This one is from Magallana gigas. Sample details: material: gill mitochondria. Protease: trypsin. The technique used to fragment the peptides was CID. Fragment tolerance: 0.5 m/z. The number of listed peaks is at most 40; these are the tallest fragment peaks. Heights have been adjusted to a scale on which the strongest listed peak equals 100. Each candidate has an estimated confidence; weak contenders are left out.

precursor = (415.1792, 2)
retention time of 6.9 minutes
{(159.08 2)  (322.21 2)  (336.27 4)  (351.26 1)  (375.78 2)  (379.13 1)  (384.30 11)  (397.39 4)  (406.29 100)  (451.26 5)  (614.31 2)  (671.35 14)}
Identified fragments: 322.21 = y2, 451.26 = y3, 671.35 = y5, 336.27 = y5++, 159.08 = b2, 379.13 = b4, 406.29 = precursor-H2O++
Likeliest peptide: GTGYEM(+15.99)R, very strong
Molecular formula: C33H52N10O13S
Monoisotopic mass: 828.3436 Da
Explained intensity: 86%
Observed mass: 828.344 Da
Residues the ladder does not order: G1-T2, G3-Y4, M6-R7